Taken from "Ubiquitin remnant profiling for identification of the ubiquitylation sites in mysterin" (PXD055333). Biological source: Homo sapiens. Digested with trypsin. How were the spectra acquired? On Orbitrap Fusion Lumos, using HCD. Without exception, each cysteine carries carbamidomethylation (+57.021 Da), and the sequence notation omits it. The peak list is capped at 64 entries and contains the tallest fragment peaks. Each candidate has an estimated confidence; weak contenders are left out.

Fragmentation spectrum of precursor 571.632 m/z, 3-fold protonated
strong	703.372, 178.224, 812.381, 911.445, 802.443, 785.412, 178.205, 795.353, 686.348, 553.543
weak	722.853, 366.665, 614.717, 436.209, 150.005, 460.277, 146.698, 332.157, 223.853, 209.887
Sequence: APLNETGEVVNEK[GG]AK
Est. probability: 0.45
Not ruled out: APLNETGEVVNEKAK[GG], probability 0.10; something unlisted, probability 0.45
The fragments leave the site open.
Precursor neutral mass: 1711.874 Da
What each peak is, assuming the first:
y5-NH3: 686.348
y5: 703.372
y6-NH3: 785.412
b8-NH3: 795.353
y6: 802.443
b8: 812.381
b9: 911.445